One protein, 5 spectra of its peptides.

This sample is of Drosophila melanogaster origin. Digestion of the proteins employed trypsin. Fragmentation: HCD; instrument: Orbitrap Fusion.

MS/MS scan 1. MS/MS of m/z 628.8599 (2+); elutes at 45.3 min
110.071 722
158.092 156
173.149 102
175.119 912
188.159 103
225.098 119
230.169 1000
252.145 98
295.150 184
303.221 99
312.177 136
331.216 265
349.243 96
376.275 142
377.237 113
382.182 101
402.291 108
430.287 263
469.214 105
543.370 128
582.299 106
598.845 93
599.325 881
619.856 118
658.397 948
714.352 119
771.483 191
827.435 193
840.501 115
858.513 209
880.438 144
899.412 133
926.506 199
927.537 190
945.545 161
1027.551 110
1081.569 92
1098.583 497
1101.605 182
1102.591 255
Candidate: (+229.16)-TVIDISSHR
Probability: 99%
Other possibilities: -
Interpreted peaks:
m/z 110.071: Imm-H
m/z 158.092: y1-NH3
m/z 175.119: y1
m/z 225.098: int. SH
m/z 230.169: intact tag
m/z 295.150: y2-NH3
m/z 303.221: a1
m/z 312.177: y2
m/z 331.216: b1
m/z 382.182: y3-NH3
m/z 402.291: a2
m/z 430.287: b2
m/z 469.214: y4-NH3
m/z 543.370: b3
m/z 582.299: y5-NH3
m/z 599.325: y5
m/z 619.856: precursor-H2O^2
m/z 658.397: b4
m/z 714.352: y6
m/z 771.483: b5
m/z 827.435: y7
m/z 840.501: b6-H2O
m/z 858.513: b6
m/z 926.506: y8
m/z 927.537: b7-H2O
m/z 945.545: b7

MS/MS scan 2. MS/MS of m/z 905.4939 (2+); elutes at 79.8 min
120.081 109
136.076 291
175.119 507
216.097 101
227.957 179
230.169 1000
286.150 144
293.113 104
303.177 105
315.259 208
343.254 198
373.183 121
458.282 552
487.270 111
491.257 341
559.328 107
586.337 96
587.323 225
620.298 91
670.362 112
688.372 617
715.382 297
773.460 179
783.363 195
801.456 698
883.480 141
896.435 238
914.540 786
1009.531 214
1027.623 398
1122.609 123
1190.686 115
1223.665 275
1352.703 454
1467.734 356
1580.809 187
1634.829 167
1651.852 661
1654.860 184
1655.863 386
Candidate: (+229.16)-LDETIILYETSQR
Probability: 99%
Other possibilities: -
Interpreted peaks:
m/z 136.076: Imm-Y
m/z 175.119: y1
m/z 216.097: int. SQ
m/z 230.169: intact tag
m/z 286.150: y2-NH3
m/z 293.113: int. YE
m/z 303.177: y2
m/z 315.259: a1
m/z 343.254: b1
m/z 373.183: y3-NH3
m/z 458.282: b2
m/z 491.257: y4
m/z 559.328: a3
m/z 587.323: b3
m/z 620.298: y5
m/z 670.362: b4-H2O
m/z 688.372: b4
m/z 773.460: a5
m/z 783.363: y6
m/z 801.456: b5
m/z 914.540: b6
m/z 1009.531: y8
m/z 1027.623: b7
m/z 1122.609: y9
m/z 1190.686: b8
m/z 1223.665: y10
m/z 1352.703: y11
m/z 1467.734: y12

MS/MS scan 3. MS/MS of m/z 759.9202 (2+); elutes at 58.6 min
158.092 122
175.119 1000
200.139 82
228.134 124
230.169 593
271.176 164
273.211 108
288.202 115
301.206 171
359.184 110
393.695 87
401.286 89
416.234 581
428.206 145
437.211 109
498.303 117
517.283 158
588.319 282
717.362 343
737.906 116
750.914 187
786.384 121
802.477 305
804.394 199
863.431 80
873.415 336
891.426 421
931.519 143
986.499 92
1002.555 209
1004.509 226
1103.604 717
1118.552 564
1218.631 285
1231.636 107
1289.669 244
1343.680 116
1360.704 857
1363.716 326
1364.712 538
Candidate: (+229.16)-ADTAESSLNIIR
Probability: 99%
Other possibilities: -
Interpreted peaks:
m/z 158.092: y1-NH3
m/z 175.119: y1
m/z 200.139: int. LN-CO
m/z 228.134: int. LN
m/z 230.169: intact tag
m/z 271.176: y2-NH3
m/z 273.211: a1
m/z 288.202: y2
m/z 301.206: b1
m/z 401.286: y3
m/z 416.234: b2
m/z 498.303: y4-NH3
m/z 517.283: b3
m/z 588.319: b4
m/z 717.362: b5
m/z 750.914: precursor-H2O^2
m/z 786.384: b6-H2O
m/z 802.477: y7
m/z 804.394: b6
m/z 863.431: a7
m/z 873.415: b7-H2O
m/z 891.426: b7
m/z 931.519: y8
m/z 986.499: b8-H2O
m/z 1002.555: y9
m/z 1004.509: b8
m/z 1103.604: y10
m/z 1118.552: b9
m/z 1218.631: y11
m/z 1231.636: b10

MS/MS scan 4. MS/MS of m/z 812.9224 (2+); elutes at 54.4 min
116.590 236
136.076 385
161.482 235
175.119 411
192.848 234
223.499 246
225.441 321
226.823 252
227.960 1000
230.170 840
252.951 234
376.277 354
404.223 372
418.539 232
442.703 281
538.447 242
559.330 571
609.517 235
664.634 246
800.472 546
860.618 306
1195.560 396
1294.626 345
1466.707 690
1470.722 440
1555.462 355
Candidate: (+229.16)-TVELQYEEAASR
Probability: 99%
Other possibilities: -
Interpreted peaks:
m/z 136.076: Imm-Y
m/z 175.119: y1
m/z 230.170: intact tag
m/z 404.223: y4
m/z 559.330: b3
m/z 800.472: b5
m/z 1195.560: y10
m/z 1294.626: y11

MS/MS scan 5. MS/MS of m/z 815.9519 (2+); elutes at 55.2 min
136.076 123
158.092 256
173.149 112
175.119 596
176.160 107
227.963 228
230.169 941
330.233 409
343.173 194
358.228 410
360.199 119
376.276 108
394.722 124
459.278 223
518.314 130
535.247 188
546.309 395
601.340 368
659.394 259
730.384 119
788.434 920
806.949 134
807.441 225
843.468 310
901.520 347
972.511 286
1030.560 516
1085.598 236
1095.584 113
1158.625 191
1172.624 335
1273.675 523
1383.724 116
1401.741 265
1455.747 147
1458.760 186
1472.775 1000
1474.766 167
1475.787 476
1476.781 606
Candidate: (+229.16)-QTSIEIEQLNAR
Probability: 99%
Other possibilities: -
Interpreted peaks:
m/z 158.092: y1-NH3
m/z 175.119: y1
m/z 230.169: intact tag
m/z 330.233: a1
m/z 343.173: y3-NH3
m/z 358.228: b1
m/z 360.199: y3
m/z 459.278: b2
m/z 518.314: a3
m/z 546.309: b3
m/z 601.340: y5
m/z 659.394: b4
m/z 730.384: y6
m/z 788.434: b5
m/z 806.949: precursor-H2O^2
m/z 807.441: precursor-NH3^2
m/z 843.468: y7
m/z 901.520: b6
m/z 972.511: y8
m/z 1030.560: b7
m/z 1085.598: y9
m/z 1158.625: b8
m/z 1172.624: y10
m/z 1273.675: y11

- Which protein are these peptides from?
  Paramyosin, long form (Prm, P35415).

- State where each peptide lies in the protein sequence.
  TVIDISSHR (198-206), LDETIILYETSQR (389-401), QTSIEIEQLNAR (518-529), TVELQYEEAASR (631-642), ADTAESSLNIIR (840-851).

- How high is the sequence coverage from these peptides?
  Residues covered: 58; residues in the protein: 879; coverage: 7%.